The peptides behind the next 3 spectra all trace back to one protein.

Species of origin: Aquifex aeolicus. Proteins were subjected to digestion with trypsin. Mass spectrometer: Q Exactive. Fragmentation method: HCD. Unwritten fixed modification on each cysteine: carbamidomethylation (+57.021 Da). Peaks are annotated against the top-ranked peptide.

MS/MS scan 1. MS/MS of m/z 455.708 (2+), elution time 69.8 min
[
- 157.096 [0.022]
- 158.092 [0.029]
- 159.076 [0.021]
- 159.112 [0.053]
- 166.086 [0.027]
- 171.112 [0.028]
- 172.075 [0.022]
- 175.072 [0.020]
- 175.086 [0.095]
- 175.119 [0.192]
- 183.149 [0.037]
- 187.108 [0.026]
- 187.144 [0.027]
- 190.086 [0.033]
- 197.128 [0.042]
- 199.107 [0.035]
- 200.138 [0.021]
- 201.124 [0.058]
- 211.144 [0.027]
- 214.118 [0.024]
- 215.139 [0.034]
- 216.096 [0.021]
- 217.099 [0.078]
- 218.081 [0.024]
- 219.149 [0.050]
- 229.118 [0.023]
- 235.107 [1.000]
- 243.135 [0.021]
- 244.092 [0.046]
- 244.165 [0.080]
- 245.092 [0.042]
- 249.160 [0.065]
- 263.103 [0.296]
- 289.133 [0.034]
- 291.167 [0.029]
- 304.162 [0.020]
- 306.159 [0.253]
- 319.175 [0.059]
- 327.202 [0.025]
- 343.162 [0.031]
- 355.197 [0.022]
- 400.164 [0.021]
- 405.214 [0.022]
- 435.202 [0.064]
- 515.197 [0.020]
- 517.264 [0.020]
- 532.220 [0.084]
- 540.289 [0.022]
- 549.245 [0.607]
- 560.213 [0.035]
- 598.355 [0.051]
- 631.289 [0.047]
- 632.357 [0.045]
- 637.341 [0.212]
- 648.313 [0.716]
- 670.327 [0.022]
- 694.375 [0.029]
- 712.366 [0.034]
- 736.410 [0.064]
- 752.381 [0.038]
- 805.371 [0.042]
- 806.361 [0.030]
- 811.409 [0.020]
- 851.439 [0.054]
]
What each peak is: {"175.12": "y1", "306.16": "y2", "435.20": "y3", "549.25": "y4", "648.31": "y5", "263.10": "b2", "158.09": "y1-17", "289.13": "y2-17", "532.22": "y4-17", "631.29": "y5-17", "245.09": "b2-18", "235.11": "a2", "214.12": "VN internal", "216.10": "NE-28 internal", "244.09": "NE internal", "343.16": "VNE internal"}
Interpretation: DFVNEMR, 99%
Likely also present: VSDLTDVPHVER [z=3] - b2 187.11, y2 304.16, y4 540.29, y5 637.34, y6 736.41, y7 851.44

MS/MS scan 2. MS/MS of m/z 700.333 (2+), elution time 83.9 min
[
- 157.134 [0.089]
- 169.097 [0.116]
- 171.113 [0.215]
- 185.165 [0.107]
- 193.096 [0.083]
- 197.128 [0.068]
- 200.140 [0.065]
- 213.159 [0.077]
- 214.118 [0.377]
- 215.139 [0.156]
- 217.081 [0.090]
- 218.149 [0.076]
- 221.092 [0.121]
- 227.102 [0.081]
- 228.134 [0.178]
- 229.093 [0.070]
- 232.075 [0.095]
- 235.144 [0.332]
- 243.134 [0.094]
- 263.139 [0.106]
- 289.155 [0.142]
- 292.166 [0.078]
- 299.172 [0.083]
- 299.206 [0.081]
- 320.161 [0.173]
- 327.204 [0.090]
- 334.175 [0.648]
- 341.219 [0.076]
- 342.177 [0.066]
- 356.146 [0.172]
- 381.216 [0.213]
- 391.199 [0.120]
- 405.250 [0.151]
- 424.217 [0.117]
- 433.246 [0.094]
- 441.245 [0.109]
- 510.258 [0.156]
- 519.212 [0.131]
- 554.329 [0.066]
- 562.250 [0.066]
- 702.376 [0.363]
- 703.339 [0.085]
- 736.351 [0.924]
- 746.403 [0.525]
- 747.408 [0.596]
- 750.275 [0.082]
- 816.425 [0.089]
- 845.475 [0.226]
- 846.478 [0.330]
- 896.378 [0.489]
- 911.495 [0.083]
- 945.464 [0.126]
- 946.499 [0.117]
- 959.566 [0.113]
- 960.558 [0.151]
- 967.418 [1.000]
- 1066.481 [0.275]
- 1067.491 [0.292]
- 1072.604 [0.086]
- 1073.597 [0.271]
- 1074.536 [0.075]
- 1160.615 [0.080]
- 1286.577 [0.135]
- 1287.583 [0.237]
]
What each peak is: {"218.15": "y2", "381.22": "y3", "510.26": "y4", "736.35": "y6", "896.38": "y7", "967.42": "y8", "1066.48": "y9", "1286.58": "y11", "171.11": "b2", "334.18": "b3", "433.25": "b4", "200.14": "y2-18", "405.25": "a4", "320.16": "GYV internal", "356.15": "PEE internal", "391.20": "GYVA internal", "519.21": "PEEY internal", "1067.49": "y9+i"}
Interpretation: IGYVACPEEYAK, 99%
Likely also present: AAAINIVPTTTGAAK [z=2] - b3 214.12, b4 327.20, b5 441.25, b6 554.33, y8 746.40, y9 845.48, y11 1072.60

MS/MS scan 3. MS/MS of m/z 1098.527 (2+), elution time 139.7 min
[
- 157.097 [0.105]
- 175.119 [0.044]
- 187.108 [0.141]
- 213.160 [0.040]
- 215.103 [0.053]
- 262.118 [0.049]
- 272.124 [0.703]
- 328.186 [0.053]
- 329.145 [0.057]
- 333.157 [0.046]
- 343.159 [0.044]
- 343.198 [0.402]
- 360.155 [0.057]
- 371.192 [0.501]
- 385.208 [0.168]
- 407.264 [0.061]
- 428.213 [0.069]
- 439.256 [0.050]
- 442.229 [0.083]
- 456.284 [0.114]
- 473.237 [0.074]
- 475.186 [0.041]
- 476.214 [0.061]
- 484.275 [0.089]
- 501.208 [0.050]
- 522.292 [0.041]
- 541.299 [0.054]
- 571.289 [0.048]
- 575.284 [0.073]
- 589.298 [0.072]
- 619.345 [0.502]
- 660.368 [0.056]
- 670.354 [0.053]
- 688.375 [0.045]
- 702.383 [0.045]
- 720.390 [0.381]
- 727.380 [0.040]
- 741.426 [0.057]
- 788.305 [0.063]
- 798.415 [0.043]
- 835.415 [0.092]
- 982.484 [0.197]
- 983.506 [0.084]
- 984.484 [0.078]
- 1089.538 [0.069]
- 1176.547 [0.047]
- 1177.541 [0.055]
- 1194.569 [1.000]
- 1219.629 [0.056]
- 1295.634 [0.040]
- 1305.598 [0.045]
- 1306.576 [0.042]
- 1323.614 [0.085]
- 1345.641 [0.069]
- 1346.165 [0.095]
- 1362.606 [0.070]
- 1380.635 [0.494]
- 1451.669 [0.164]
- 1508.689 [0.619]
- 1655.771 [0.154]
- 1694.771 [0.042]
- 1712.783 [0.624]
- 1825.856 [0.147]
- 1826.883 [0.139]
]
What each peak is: {"407.26": "y3", "522.29": "y4", "619.35": "y5", "720.39": "y6", "835.42": "y7", "982.48": "y8", "1194.57": "y10", "1323.61": "y11", "1380.64": "y12", "1451.67": "y13", "1508.69": "y14", "1655.77": "y15", "1712.78": "y16", "1825.86": "y17", "157.10": "b2", "272.12": "b3", "371.19": "b4", "484.28": "b5", "541.30": "b6", "688.38": "b7", "702.38": "y6-18", "1176.55": "y10-18", "1177.54": "y10-17", "1305.60": "y11-18", "1306.58": "y11-17", "1362.61": "y12-18", "1694.77": "y16-18", "670.35": "b7-18", "727.38": "b8-18", "798.42": "b9-18", "984.48": "b11-18", "343.20": "a4", "456.28": "a5", "660.37": "a7", "1089.54": "parent-18^2", "187.11": "VD-28 internal", "213.16": "VI internal", "215.10": "VD internal", "262.12": "GFG internal", "328.19": "DVI internal", "333.16": "GFGA internal", "360.16": "PDF internal", "385.21": "DVIG internal", "473.24": "PDFI internal"}
Interpretation: GVDVIGFGAGEPDFDTPDFIK, 99%

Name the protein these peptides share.
Probable aspartate/prephenate aminotransferase (aspC, O67781).

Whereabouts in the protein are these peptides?
GVDVIGFGAGEPDFDTPDFIK (31-51), IGYVACPEEYAK (248-259), DFVNEMR (291-297).

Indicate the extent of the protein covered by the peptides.
The peptides cover 40 of the 394 residues, i.e. 10%.